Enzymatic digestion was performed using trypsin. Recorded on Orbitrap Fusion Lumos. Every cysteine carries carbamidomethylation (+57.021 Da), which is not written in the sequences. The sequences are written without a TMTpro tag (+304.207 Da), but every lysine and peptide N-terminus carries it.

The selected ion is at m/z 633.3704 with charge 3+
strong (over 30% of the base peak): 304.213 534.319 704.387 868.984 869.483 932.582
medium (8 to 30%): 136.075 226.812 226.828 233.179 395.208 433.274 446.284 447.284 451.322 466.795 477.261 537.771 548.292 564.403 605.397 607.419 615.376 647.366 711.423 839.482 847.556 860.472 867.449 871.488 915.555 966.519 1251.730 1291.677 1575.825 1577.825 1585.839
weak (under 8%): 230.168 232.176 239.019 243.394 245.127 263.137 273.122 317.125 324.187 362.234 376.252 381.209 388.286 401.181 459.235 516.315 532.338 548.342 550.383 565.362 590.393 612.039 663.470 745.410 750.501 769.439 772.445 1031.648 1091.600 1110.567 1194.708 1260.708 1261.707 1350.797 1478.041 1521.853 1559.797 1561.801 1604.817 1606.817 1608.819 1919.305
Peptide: GDAVGYVPLDKR, probability 0.99
Mass error: -1.3 ppm | Share of listed intensity explained: 37% | Order not fixed by the main ion series: P8-D10, K11-R12
Fragment ions: 136.075 (immonium Y) | 304.213 (y2 2+) | 362.234 (b1) | 466.795 (y5 2+) | 477.261 (b2) | 548.292 (b3) | 590.393 (y2-NH3) | 607.419 (y2) | 647.366 (b4) | 704.387 (b5) | 711.423 (y10 2+) | 867.449 (b6) | 915.555 (y5-NH3) | 932.582 (y5) | 966.519 (b7) | 1031.648 (y6) | 1194.708 (y7) | 1251.730 (y8) | 1291.677 (b10) | 1350.797 (y9)